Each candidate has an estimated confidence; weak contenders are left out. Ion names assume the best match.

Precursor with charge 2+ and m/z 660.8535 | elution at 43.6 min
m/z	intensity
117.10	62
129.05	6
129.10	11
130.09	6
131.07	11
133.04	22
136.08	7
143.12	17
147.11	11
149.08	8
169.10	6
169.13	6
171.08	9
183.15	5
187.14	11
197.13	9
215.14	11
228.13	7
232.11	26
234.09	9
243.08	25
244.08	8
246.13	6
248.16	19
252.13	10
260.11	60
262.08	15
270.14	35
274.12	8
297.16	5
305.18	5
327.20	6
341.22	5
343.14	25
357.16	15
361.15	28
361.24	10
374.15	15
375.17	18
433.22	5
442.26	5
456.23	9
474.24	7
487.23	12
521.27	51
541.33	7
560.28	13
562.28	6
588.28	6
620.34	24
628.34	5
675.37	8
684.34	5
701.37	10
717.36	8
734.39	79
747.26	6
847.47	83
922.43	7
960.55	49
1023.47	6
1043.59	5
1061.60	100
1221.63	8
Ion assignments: y1 +K at 147.11; y2 +T at 248.16; y3 +L at 361.24; y4 +C[+57.0215] at 521.27; y5 +V at 620.34; y6 +N at 734.39; y7 +I at 847.47; y8 +L at 960.55; y9 +T at 1061.60; y10 +C[+57.0215] at 1221.63; b2 +VC[+57.0215] at 260.11; b3 +T at 361.15; b4 +L at 474.24; b6 +IN at 701.37; y1-18 at 129.10; y1-17 at 130.09; y6-17 at 717.36; y9-18 at 1043.59; b3-18 at 343.14; b4-18 at 456.23; b6-17 at 684.34; a2 at 232.11; int. TL-28 at 187.14; int. TL-18 at 197.13; int. TL at 215.14; int. IN at 228.13; int. C[+57.0215]T-28 at 234.09; int. C[+57.0215]T-18 at 244.08; int. C[+57.0215]L-28 at 246.13; int. C[+57.0215]T at 262.08; int. C[+57.0215]L at 274.12; int. INV at 327.20; int. LIN at 341.22; int. C[+57.0215]TL-18 at 357.16; int. NVC[+57.0215] at 374.15; int. C[+57.0215]TL at 375.17; int. TLIN at 442.26; int. INVC[+57.0215] at 487.23; Imm-C(cam) at 133.04
Possible identities:
#1 VC[+57.0215]TLINVC[+57.0215]LTK: secure
Modified residues: carbamidomethylation on C2 and carbamidomethylation on C8 | Explained intensity: 74% | Bond coverage: 10 of 10 | Protein's organism: Homo sapiens | Precursor neutral mass: 1319.692 Da | Residues the ladder does not order: none

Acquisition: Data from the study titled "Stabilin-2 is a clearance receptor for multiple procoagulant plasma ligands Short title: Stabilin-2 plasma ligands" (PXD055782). This one is from Homo sapiens. Experimental condition: material: cultured cells incubated with human plasma; treatment: human plasma and biotin (TurboID proximity labeling); extract: streptavidin pull-down of biotinylated proteins. Proteolysis: trypsin. These are HCD spectra acquired on Q Exactive.